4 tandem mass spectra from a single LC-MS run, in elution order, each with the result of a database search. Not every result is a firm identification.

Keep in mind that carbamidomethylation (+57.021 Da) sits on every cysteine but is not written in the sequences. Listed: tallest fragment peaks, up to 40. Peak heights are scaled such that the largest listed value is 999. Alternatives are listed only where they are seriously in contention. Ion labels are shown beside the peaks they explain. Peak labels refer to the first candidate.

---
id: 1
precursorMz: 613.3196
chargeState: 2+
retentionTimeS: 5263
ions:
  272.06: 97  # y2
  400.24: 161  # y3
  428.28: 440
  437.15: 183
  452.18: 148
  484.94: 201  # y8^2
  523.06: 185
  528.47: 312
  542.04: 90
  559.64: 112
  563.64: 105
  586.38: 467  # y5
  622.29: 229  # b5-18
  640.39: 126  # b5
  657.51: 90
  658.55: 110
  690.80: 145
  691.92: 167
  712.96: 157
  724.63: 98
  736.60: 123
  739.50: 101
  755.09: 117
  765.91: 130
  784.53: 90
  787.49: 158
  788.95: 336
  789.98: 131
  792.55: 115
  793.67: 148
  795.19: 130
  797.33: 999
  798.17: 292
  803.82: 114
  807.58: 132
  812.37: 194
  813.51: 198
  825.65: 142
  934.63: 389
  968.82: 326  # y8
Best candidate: EQPWVSVQPR - tentative

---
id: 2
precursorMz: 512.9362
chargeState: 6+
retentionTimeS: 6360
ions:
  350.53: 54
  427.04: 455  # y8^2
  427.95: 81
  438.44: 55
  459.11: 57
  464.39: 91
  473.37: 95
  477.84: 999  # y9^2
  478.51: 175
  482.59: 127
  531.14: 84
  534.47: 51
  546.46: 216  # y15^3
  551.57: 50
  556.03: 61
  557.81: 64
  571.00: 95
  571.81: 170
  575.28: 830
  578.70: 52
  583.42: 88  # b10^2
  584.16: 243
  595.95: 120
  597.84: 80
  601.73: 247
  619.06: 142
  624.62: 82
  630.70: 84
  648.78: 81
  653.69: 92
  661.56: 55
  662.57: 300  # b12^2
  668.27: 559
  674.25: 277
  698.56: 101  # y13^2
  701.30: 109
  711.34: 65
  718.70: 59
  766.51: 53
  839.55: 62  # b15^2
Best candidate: ALSDHHVYLEGTLLKPNMVTPGHACAIK - good
Formula: C136H218N38O39S2
Calculated mass: 3071.5685 Da
Intensity explained: 33%
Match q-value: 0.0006
From protein: Fructose-bisphosphate aldolase (ALDOC, A0A3S5ZPB0)

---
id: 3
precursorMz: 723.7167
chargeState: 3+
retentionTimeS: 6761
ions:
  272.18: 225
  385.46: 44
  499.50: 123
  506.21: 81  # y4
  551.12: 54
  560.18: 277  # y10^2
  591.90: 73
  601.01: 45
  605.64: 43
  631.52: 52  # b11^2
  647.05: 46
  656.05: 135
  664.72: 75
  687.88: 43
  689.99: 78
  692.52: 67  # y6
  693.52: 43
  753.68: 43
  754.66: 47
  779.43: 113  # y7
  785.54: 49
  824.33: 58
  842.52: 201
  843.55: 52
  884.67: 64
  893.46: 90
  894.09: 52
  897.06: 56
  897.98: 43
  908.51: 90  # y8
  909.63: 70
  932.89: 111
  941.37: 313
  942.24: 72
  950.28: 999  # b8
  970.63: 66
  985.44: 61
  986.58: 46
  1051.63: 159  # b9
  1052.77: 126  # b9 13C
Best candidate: VKTYTDELTPIESSVPVYK - good
Formula: C99H157N21O33
Calculated mass: 2168.1253 Da
Intensity explained: 44%
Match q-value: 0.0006
From protein: NADH dehydrogenase [ubiquinone] iron-sulfur protein 3, mitochondrial (NDUFS3, P23709)

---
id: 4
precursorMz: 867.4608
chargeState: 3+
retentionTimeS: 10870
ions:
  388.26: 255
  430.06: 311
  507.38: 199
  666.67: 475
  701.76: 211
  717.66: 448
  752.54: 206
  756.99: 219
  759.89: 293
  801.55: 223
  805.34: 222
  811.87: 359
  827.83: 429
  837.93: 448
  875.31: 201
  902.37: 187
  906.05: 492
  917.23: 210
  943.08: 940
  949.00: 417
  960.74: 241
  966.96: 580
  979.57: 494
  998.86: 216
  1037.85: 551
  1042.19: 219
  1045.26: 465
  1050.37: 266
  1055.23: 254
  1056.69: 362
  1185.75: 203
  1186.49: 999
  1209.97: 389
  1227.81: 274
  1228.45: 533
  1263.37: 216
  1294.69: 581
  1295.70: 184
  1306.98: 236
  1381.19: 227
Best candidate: no reliable match

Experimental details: Origin (species): Bos taurus. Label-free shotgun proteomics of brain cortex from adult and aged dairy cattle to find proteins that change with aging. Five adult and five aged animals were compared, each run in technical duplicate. Recorded for this sample: material: brain cortex; health: healthy; treatment: aged (16-24 years). Protein cleavage by trypsin. Instrument: LTQ Orbitrap, CID. Fragments were measured at unit resolution, so match them within 0.5 m/z.